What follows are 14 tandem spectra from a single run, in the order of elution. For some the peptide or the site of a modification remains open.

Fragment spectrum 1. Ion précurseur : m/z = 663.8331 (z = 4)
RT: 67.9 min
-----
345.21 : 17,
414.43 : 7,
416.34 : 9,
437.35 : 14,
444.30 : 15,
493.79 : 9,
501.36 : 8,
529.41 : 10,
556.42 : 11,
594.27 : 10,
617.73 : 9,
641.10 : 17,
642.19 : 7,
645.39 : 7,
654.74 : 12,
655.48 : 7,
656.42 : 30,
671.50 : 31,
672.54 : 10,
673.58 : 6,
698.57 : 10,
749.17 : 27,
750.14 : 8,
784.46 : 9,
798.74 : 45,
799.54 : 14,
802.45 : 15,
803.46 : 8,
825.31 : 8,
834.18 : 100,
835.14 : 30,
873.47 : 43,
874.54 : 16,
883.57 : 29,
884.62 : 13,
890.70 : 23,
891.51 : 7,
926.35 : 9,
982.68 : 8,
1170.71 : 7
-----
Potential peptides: {"(+229.16)-AISN(+0.98)GEAIAVTDHGGQQQFHWR": "90%"}
PTMs: a TMT 6/10/11-plex tag on the N-terminus and deamidation on N4 | Chemical formula: C113[13C]4H175N34[15N]O36 | Theoretical neutral mass: 2651.3044 Da | Explained intensity: 69% | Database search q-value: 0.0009
Peak identities: 414.43 b2, 437.35 b7++, 493.79 b8++ or y12-H2O+++, 501.36 b3, 529.41 b9++, 556.42 y14+++, 594.27 y15+++, 617.73 y16+++, 641.10 y10++, 645.39 y4, 655.48 b5-H2O, 656.42 b5-NH3, 698.57 y11++, 749.17 y12++, 798.74 y13++, 802.45 b6, 834.18 y14++, 873.47 b7, 874.54 b7 isotope, 883.57 y6-H2O, 884.62 y6-H2O isotope, 890.70 y15++, 926.35 y16++

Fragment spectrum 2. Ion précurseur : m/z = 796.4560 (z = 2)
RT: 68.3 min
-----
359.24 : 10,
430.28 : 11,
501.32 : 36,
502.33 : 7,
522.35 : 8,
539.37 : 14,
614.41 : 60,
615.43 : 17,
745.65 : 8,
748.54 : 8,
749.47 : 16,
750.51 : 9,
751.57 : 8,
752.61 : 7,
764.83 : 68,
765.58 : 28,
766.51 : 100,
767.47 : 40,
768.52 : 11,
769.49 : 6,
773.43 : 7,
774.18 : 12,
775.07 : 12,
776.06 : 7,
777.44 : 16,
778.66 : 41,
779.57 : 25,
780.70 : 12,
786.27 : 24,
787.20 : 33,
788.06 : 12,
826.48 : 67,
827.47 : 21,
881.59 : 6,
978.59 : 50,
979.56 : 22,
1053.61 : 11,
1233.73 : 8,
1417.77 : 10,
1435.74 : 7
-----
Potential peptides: {"(+229.16)-EAALPN(+0.98)QVPGPLR": "99%"}
PTMs: a TMT 6/10/11-plex tag on the N-terminus and deamidation on N6 | Chemical formula: C68[13C]4H119N18[15N]O21 | Theoretical neutral mass: 1590.8932 Da | Explained intensity: 64% | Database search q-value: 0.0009
Peak identities: 359.24 b1, 430.28 b2, 501.32 b3, 502.33 b3 isotope, 522.35 y5-NH3, 539.37 y5, 614.41 b4, 615.43 b4 isotope, 749.47 y7-NH3, 750.51 y7-NH3 isotope, 766.51 y7, 767.47 y7 isotope, 787.20 prec-H2O++, 826.48 b6, 827.47 b6 isotope, 881.59 y8, 978.59 y9, 979.56 y9 isotope, 1053.61 b8, 1233.73 y12, 1417.77 b12

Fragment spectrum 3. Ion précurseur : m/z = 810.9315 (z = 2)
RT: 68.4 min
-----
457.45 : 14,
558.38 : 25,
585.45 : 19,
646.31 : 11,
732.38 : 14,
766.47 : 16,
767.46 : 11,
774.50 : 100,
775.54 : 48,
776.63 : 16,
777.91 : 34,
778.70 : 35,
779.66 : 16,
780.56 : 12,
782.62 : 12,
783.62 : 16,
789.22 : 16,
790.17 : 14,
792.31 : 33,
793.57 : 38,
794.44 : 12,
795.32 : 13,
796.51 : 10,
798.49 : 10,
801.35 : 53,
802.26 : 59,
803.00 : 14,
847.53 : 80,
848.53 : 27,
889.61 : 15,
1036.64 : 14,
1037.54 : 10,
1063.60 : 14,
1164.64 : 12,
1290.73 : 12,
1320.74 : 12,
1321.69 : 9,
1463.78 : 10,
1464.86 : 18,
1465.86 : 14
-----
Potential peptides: {"(+229.16)-AGVQFN(+0.98)SENLGVR": "99%"}
PTMs: a TMT 6/10/11-plex tag on the N-terminus and deamidation on N6 | Chemical formula: C67[13C]4H114N19[15N]O23 | Theoretical neutral mass: 1619.8470 Da | Explained intensity: 53% | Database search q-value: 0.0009
Peak identities: 457.45 b3, 558.38 y5, 585.45 b4, 732.38 b5, 774.50 y7, 775.54 y7 isotope, 802.26 prec-H2O++, 847.53 b6, 848.53 b6 isotope, 889.61 y8, 1036.64 y9, 1037.54 y9 isotope, 1063.60 b8, 1164.64 y10, 1290.73 b10, 1320.74 y12, 1321.69 y12 isotope

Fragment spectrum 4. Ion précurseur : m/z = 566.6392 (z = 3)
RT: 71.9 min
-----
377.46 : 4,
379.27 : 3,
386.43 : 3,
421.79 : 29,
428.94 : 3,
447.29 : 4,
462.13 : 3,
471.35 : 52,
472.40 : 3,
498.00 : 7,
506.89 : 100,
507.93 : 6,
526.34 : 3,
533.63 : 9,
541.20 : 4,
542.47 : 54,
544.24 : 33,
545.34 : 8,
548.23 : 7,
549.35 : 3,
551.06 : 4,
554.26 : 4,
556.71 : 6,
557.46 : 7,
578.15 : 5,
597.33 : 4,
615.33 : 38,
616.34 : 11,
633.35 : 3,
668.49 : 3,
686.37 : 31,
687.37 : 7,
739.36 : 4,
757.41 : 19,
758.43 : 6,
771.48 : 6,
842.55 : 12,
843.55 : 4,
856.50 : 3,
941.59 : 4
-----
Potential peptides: {"(+229.16)-TPLTEAVAAAD(-18.01)SQGR": "75%", "(+229.16)-TPLTEAVAAADS(-18.01)QGR": "15%"}
The doubt is over which residue is modified.
Peak identities for the leading candidate: 379.27 y8++, 421.79 b6++, 428.94 y9++, 447.29 y4, 471.35 b7++, 506.89 b8++, 526.34 y5-H2O, 533.63 b9-H2O++, 542.47 b9++, 544.24 y5, 545.34 y5 isotope, 597.33 y6-H2O, 615.33 y6, 616.34 y6 isotope, 686.37 y7, 687.37 y7 isotope, 739.36 y8-H2O, 757.41 y8, 758.43 y8 isotope, 771.48 b5, 842.55 b6, 843.55 b6 isotope, 856.50 y9, 941.59 b7

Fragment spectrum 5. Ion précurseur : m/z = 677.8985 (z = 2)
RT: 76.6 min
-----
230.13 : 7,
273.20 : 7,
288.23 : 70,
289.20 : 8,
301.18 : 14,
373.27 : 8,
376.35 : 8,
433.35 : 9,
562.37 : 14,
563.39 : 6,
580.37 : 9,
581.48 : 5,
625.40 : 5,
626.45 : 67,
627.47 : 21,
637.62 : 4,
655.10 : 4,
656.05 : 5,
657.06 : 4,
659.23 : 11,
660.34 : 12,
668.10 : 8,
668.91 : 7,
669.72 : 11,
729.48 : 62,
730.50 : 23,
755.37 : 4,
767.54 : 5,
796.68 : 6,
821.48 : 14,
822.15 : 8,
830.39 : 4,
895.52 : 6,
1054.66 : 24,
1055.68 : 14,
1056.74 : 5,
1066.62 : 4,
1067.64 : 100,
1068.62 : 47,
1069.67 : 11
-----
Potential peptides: {"(+229.16)-APIN(+0.98)GLVGDIR": "98%"}
PTMs: a TMT 6/10/11-plex tag on the N-terminus and deamidation on N4 | Chemical formula: C57[13C]4H104N15[15N]O18 | Theoretical neutral mass: 1353.7819 Da | Explained intensity: 71% | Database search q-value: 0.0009
Peak identities: 273.20 a1, 288.23 y2, 301.18 b1, 626.45 b4, 627.47 b4 isotope, 669.72 prec-NH3++, 729.48 y7, 730.50 y7 isotope, 796.68 b6, 895.52 b7, 1054.66 y10, 1055.68 y10 isotope, 1067.64 b9, 1068.62 b9 isotope

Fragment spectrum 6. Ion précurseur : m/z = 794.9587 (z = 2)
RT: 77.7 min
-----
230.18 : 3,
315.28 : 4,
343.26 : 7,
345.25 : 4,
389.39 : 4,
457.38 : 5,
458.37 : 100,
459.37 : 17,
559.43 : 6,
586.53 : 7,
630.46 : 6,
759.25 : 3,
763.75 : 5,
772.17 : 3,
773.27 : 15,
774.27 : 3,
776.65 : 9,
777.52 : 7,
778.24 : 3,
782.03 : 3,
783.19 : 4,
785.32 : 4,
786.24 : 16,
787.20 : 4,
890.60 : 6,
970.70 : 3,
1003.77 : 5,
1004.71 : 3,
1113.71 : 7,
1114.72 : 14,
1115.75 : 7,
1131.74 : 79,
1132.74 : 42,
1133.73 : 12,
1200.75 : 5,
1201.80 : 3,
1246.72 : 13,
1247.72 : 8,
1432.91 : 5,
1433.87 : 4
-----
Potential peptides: {"(+229.16)-LN(+0.98)QIGTLTETLR": "98%"}
PTMs: a TMT 6/10/11-plex tag on the N-terminus and deamidation on N2 | Chemical formula: C66[13C]4H122N17[15N]O23 | Theoretical neutral mass: 1587.9035 Da | Explained intensity: 76% | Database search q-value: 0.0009
Peak identities: 315.28 a1, 343.26 b1, 389.39 y3, 458.37 b2, 459.37 b2 isotope, 586.53 b3, 786.24 prec-H2O++, 890.60 y8, 970.70 b7, 1003.77 y9, 1004.71 y9 isotope, 1113.71 y10-H2O, 1114.72 y10-NH3, 1115.75 y10-NH3 isotope, 1131.74 y10, 1132.74 y10 isotope, 1200.75 b9, 1201.80 b9 isotope, 1246.72 y11, 1247.72 y11 isotope

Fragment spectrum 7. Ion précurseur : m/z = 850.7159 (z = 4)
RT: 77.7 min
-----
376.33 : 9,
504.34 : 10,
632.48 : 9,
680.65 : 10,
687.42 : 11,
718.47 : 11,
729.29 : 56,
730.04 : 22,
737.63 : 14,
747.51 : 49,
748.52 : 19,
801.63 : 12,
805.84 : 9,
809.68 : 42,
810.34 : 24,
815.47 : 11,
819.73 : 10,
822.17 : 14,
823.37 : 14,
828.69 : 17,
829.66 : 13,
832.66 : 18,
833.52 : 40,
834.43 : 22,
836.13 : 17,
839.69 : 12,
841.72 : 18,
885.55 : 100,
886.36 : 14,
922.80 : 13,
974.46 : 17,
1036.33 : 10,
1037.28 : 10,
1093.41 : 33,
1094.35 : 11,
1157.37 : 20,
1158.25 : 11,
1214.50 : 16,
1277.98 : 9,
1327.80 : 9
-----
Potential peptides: {"(+229.16)-SQSANPVHPNVLQQIDNIQIQVN(+0.98)QQK(+229.16)": "55%", "(+229.16)-SQSAN(+0.98)PVHPNVLQQIDNIQIQVNQQK(+229.16)": "25%"}
The doubt is over which residue is modified.
Peak identities for the leading candidate: 376.33 y1, 504.34 y2, 632.48 y3, 729.29 y4-H2O, 737.63 b12++, 747.51 y4, 748.52 y4 isotope, 801.63 b13++, 836.13 y12++, 974.46 y6, 1093.41 b18++, 1157.37 b19++, 1277.98 b21++

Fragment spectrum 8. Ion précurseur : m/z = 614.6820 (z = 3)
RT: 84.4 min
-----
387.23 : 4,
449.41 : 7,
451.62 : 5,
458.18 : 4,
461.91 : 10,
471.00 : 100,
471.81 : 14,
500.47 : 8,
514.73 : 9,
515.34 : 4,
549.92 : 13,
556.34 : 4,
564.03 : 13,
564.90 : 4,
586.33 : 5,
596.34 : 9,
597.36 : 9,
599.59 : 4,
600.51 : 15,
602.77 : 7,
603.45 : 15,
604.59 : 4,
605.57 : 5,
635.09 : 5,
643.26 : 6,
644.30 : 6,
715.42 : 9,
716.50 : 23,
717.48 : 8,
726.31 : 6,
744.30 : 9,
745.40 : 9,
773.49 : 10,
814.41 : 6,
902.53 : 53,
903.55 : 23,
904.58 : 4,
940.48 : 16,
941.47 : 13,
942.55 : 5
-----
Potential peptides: {"(+229.16)-IIFLGEPVTSD(-18.01)VANR": "55%", "(+229.16)-IIFLGEPVTS(-18.01)DVANR": "20%", "(+229.16)-IIFLGEPVT(-18.01)SDVANR": "10%"}
The doubt is over which residue is modified.
Peak identities for the leading candidate: 461.91 y9-H2O++, 471.00 y9++, 500.47 b7++, 549.92 b8++, 556.34 y5, 564.03 y11++, 600.51 b9++, 603.45 b3, 604.59 b3 isotope, 643.26 y6, 716.50 b4, 717.48 b4 isotope, 726.31 y7-H2O, 744.30 y7, 773.49 b5, 902.53 b6, 903.55 b6 isotope, 940.48 y9

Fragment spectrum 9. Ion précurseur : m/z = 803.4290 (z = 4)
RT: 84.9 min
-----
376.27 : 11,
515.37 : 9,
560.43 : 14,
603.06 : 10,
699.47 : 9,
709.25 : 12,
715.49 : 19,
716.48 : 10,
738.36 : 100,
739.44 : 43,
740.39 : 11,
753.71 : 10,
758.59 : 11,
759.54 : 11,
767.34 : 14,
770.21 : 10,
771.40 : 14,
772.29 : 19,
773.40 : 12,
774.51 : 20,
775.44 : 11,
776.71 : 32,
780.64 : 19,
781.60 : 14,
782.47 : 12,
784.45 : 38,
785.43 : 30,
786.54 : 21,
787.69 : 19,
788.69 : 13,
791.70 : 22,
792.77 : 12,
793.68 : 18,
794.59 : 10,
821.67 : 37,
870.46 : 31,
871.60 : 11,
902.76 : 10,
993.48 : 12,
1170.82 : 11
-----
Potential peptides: {"(+229.16)-VFEALIQRPDGSVPESLGSQ(+0.98)PVAVASGGGR": "35%", "(+229.16)-VFEALIQ(+0.98)RPDGSVPESLGSQPVAVASGGGR": "15%"}
The doubt is over which residue is modified.
Peak identities for the leading candidate: 771.40 b5-H2O, 821.67 b13++, 870.46 y10, 871.60 y10 isotope

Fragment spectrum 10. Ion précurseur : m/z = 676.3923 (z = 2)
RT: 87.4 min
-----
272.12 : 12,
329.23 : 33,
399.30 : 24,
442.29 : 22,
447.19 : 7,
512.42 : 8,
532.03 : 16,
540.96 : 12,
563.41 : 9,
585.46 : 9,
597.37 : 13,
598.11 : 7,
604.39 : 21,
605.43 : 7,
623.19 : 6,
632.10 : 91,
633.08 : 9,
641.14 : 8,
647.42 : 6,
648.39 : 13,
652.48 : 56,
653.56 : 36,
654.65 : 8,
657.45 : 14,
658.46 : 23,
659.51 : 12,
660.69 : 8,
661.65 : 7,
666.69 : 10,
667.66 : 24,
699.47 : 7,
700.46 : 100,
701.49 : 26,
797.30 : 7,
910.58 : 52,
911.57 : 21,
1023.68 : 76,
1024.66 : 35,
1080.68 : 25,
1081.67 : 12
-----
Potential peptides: {"(+229.16)-QGGLDPLLGLS(-18.01)A": "90%"}
PTMs: a TMT 6/10/11-plex tag on the N-terminus and dehydration on S11 | Chemical formula: C58[13C]4H103N14[15N]O18 | Theoretical neutral mass: 1350.7710 Da | Explained intensity: 57% | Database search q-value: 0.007
Peak identities: 272.12 y3, 329.23 y4, 442.29 y5, 585.46 b4, 652.48 y7, 667.66 prec-H2O++, 700.46 b5, 701.49 b5 isotope, 797.30 b6, 910.58 b7, 911.57 b7 isotope, 1023.68 b8, 1024.66 b8 isotope, 1080.68 b9, 1081.67 b9 isotope

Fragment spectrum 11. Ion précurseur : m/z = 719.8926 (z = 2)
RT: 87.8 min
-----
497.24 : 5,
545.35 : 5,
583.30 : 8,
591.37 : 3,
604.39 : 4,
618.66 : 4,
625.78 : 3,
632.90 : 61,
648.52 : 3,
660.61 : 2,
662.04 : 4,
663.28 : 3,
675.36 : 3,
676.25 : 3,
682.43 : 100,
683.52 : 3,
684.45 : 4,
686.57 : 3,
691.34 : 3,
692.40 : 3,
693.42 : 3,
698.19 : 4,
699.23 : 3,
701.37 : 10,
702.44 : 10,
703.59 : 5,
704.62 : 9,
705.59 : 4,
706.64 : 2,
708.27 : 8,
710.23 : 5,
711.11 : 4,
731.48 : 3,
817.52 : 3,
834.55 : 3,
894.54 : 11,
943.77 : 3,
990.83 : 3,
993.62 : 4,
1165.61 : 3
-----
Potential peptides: {"(+229.16)-GYPLAYVGDVVG": "90%"}
PTMs: a TMT 6/10/11-plex tag on the N-terminus | Chemical formula: C65[13C]4H104N13[15N]O19 | Theoretical neutral mass: 1437.7707 Da | Explained intensity: 8% | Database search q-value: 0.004
Peak identities: 545.35 y6, 731.48 b5, 894.54 b6, 993.62 b7, 1165.61 b9

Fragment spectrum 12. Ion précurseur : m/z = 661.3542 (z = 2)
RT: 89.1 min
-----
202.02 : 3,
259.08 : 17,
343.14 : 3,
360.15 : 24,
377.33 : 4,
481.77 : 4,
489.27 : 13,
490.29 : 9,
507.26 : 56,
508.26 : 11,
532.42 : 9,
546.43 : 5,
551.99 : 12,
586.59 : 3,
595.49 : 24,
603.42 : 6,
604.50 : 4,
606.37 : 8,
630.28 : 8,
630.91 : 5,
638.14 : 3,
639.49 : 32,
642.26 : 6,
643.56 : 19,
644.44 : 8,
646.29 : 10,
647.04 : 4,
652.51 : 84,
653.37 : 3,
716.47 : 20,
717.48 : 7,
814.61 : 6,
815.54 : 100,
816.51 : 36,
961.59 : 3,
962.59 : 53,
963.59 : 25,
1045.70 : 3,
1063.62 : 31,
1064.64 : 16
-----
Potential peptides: {"(+229.16)-FPELVFTGS(-18.01)N": "85%"}
PTMs: a TMT 6/10/11-plex tag on the N-terminus and dehydration on S9 | Chemical formula: C60[13C]4H93N12[15N]O17 | Theoretical neutral mass: 1320.6917 Da | Explained intensity: 75% | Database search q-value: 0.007
Peak identities: 202.02 y2, 259.08 y3, 343.14 y4-NH3, 360.15 y4, 377.33 b1, 489.27 y5-H2O, 507.26 y5, 508.26 y5 isotope, 603.42 b3, 606.37 y6, 652.51 prec-H2O++, 716.47 b4, 717.48 b4 isotope, 815.54 b5, 816.51 b5 isotope, 962.59 b6, 963.59 b6 isotope, 1045.70 b7-H2O, 1063.62 b7, 1064.64 b7 isotope

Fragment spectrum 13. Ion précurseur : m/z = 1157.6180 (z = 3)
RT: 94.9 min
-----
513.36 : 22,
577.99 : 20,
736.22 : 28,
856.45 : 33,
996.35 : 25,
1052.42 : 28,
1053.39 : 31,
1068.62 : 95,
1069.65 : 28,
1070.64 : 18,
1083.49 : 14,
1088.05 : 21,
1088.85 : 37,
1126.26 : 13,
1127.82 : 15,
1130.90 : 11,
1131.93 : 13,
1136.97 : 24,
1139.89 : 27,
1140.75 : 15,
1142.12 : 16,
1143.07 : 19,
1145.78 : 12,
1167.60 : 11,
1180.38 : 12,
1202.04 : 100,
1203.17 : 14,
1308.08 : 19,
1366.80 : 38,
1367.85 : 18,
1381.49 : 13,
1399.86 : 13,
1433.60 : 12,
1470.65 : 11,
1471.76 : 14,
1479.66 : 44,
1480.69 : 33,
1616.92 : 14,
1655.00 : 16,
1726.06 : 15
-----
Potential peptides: {"(+229.16)-QWQQAETAVQAAIAQHLAQVPDLTEPGIAR as its M+1 isotope": "80%", "(+229.16)-QWQQAETAVQAAIAQHLAQ(+0.98)VPDLTEPGIAR": "5%"}
Either deamidation, or the instrument picked a heavier isotope.
Peak identities for the leading candidate: 513.36 y5, 736.22 b11++, 856.45 y8, 996.35 b16++, 1052.42 b17++, 1068.62 y10, 1069.65 y10 isotope, 1083.49 b7-H2O, 1088.05 b18++, 1143.07 b19-H2O++, 1167.60 y11, 1202.04 b20++, 1308.08 b22++, 1366.80 y13, 1367.85 y13 isotope, 1399.86 b10 or y27++, 1470.65 b11 or b25-H2O++, 1479.66 y14 or b25++, 1616.92 y15, 1655.00 b13, 1726.06 b14

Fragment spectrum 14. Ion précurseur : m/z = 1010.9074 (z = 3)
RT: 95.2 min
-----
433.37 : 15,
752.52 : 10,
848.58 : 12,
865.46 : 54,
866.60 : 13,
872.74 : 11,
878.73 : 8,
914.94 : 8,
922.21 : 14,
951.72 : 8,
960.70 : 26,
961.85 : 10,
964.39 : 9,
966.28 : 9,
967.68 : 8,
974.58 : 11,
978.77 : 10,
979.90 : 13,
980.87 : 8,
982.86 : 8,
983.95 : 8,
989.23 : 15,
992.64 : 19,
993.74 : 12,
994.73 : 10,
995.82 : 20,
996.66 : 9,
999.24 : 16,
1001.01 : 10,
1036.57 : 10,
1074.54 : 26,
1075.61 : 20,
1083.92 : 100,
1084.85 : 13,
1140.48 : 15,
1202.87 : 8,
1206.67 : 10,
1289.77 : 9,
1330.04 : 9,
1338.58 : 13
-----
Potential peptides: {"LNQPEVAIPLLVQVVQSQNPTTDLGK(+229.16)": "90%"}
PTMs: a TMT 6/10/11-plex tag on K26 | Chemical formula: C132[13C]4H229N34[15N]O42 | Theoretical neutral mass: 3029.6964 Da | Explained intensity: 57% | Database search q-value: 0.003
Peak identities: 433.37 y2, 752.52 b7, 865.46 b8, 866.60 b8 isotope, 872.74 y14++, 914.94 b17++, 922.21 y15++, 960.70 y7, 961.85 y7 isotope, 978.77 y16++, 1036.57 b19++, 1074.54 y8, 1083.92 y18++, 1140.48 y19++, 1202.87 y9, 1289.77 y10 or y22++, 1338.58 y23++

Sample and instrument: organism=Synechococcus elongatus PCC 7942 = FACHB-805. Experimental condition: strain: PCC 7942; time: dawn; extract: insoluble pellet fraction. Protein cleavage by trypsin. MS2 spectra: CID, acquired on Orbitrap Fusion Lumos. Low-resolution MS/MS; allow 0.5 m/z on fragment masses.